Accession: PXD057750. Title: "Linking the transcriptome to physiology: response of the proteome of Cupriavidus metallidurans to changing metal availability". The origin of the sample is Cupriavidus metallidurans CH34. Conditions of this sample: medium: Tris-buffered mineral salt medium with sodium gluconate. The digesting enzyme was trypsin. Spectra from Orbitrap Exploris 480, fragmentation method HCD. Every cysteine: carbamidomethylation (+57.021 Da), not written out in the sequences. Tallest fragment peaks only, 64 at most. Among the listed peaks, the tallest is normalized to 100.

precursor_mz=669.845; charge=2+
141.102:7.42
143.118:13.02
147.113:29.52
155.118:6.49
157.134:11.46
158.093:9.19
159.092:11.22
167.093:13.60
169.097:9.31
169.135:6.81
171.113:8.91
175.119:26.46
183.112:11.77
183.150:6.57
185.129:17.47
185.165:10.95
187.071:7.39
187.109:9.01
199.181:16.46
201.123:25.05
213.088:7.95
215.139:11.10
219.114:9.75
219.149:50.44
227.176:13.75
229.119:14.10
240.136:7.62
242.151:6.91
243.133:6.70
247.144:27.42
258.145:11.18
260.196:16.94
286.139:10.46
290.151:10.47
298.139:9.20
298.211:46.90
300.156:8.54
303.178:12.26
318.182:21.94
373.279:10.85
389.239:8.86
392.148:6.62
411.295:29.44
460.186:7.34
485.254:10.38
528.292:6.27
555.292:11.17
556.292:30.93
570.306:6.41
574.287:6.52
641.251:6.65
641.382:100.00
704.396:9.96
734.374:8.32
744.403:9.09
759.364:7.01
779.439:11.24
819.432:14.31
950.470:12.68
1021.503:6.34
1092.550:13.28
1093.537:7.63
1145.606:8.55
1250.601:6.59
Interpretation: VFAAMN[+0.9840]ALMLEK
Conf.: firm, 98%
Modifications: deamidation on N6
Molecular formula: C60H99N13O17S2
Share of listed intensity explained: 24%
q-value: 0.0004
From protein: NADP-dependent fused malic enzyme oxidoreductase phosphotransacetylase (maeB, Q1LQ12)
Order not shown by the fragments: V1-F2, A7-M9, L10-E11
Assignments: y1 = 147.113; y3 = 389.239; y6 = 704.396; y7 = 819.432; y8 = 950.470; y9 = 1021.503; y10 = 1092.550; b2 = 247.144; b3 = 318.182; y2-H2O = 258.145; a2 = 219.149; internal-FAA = 290.151; internal-N[+0.9840]AL = 300.156